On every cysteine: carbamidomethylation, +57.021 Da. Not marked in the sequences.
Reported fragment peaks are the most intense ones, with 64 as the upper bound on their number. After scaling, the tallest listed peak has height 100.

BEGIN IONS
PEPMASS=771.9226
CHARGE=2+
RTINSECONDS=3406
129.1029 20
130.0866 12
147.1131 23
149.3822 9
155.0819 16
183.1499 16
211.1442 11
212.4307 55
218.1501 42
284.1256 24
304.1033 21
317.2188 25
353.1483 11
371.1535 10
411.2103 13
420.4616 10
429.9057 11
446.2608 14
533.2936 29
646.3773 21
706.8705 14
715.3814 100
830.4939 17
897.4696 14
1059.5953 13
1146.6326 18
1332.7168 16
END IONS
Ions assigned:
y1 +K: 147.1131
y2 +A: 218.1501
y3 +V: 317.2188
y4 +E: 446.2608
y5 +S: 533.2936
y6 +L: 646.3773
y7 +K[+56.0262]: 830.4939
y10 +STQ: 1146.6326
y13^2 +PGE: 715.3814
b2 +IP: 211.1442
b8: 897.4696
y1-H2O: 129.1029
y1-NH3: 130.0866
y13-NH3^2: 706.8705
a2: 183.1499
internal PG: 155.0819
internal PGE: 284.1256
internal PGES: 371.1535
Top candidate: IPGESTQK[+56.0262]LSEVAK
Conf.: 90%
Modifications: propionylation on K8; Chemical formula: C67H115N17O24; Intensity explained: 73%; Bonds covered: 10 of 13; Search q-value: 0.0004; Protein: Omega-amidase NIT2 (Nit2, Q9JHW2); Residues: 61-74; Taxon: Mus musculus; Order taken from the database: G3-E4, S5-Q7

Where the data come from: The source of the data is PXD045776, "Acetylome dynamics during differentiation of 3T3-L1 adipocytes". The sample was prepared from Mus musculus. Sample conditions: strain: 3T3-L1; material: differentiating adipocyte cells; extract: acetyl-lysine peptide immunoaffinity enrichment. The enzyme used for digestion was trypsin. Data acquired on Q Exactive HF.